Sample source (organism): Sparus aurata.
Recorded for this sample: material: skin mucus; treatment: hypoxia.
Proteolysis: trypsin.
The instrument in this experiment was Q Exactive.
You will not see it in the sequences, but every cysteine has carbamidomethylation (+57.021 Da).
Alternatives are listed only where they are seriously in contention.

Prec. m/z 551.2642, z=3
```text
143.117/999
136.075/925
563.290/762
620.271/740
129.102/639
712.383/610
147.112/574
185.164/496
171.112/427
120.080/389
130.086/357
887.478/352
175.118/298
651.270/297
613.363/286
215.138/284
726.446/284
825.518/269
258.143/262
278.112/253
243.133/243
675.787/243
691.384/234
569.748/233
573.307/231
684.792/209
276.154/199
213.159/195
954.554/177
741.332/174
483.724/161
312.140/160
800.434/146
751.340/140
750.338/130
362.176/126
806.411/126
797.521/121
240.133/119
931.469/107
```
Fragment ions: 175.118 y1 +R, 563.290 y5, 691.384 y6 +K, 806.411 y7 +D, 483.724 y8^2+ +C, 569.748 y10^2+ +GD, 620.271 y11^2+ +T, 684.792 y12^2+ +E, 741.332 y13^2+ +L, 171.112 b2 +GI, 362.176 y3-17, 675.787 y12-18^2+, 143.117 a2, 120.080 immonium F
Top hit: GILETGDCDKPSGFR [99%]
Modifications: only the fixed ones; Elemental formula: C69H110N20O25S; Theoretical neutral mass: 1650.7672 Da; Mass error: +2.2 ppm; Backbone bonds with an ion: 9 of 14; Protein's organism: Sparus aurata; Termini: one end was not made by the enzyme; Residues the ladder does not order: G1-I2, G6-D7, P11-F14